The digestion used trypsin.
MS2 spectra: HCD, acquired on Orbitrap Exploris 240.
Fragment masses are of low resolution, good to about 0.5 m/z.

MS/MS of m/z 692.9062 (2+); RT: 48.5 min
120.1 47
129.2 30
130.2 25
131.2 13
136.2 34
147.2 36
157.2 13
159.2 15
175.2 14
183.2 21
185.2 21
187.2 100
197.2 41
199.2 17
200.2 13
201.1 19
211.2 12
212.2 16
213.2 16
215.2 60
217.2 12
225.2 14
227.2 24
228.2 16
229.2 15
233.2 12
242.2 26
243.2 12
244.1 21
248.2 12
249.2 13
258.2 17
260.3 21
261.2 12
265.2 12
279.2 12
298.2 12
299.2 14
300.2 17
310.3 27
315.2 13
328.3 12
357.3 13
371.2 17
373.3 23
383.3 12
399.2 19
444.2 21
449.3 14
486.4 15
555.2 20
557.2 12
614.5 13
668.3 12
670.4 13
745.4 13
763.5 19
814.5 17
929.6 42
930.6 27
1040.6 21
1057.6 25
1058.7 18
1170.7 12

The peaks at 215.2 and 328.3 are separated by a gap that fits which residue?
Observed 113.1, residue mass 113.1, matched to leucine or isoleucine (L/I).

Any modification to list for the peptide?
No, none.

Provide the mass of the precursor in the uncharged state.
Mass (neutral) 1383.798 Da, computed as (m/z − 1.00728) × 2.

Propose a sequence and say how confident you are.
ITIQDAEQILLK (confidence 0.99)

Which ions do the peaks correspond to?
187.2: a2, 215.2: b2, 929.6: y8, 197.2: b2-H2O, 147.2: y1, 129.2: y1-H2O, 930.6: y8 iso1, 310.3: b3-H2O, 242.2: y2-H2O, 1057.6: y9, 373.3: y3, 260.3: y2, 1040.6: y9-NH3, 1058.7: y9 iso1, 814.5: y7, 300.2: a3, 486.4: y4, 614.5: y5, 328.3: b3, 1170.7: y10

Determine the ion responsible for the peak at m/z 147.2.
The peak at m/z 147.2 is the ion y1, which here means the last residue (K), charge 1+.